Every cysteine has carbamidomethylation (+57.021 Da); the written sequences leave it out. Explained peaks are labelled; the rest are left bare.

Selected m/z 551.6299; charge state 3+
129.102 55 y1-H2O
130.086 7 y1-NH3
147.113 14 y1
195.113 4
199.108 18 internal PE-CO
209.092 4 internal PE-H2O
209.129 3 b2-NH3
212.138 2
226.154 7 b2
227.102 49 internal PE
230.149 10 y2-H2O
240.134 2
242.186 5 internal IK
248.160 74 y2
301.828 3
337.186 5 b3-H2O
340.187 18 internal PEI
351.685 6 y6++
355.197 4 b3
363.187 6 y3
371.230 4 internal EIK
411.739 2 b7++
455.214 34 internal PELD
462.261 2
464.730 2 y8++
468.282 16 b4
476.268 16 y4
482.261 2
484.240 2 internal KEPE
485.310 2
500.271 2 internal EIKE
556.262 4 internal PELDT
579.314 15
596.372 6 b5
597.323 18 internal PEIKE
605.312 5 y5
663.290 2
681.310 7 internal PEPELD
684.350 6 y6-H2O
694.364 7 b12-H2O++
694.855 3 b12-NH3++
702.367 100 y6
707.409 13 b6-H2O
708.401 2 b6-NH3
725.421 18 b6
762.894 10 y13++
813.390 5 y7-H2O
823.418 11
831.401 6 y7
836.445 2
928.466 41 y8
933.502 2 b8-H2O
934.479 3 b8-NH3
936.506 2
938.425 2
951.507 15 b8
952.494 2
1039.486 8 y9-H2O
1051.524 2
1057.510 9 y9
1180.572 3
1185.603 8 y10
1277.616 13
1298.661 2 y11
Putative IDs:
1) KPEIKEPEPELDTK [99%]
Mass error: +0.6 ppm | Intensity explained: 90% | Cleavages seen: 13 of 13 | Source protein: BTB domain-containing protein (SMACR_07310, A0A8S8ZHR1) | Residues: 517-530 | Order taken from the database: none

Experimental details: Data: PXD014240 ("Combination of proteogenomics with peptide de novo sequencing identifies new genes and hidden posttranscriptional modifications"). The sample originates from Sordaria macrospora. Conditions of this sample: strain: R19027 (wild type); genotype: wild type; genome: PRJNA391581; material: mycelium; time: 7 days; medium: BMM liquid medium; method: trypsin digestion, pH 8. Digestion protease: trypsin.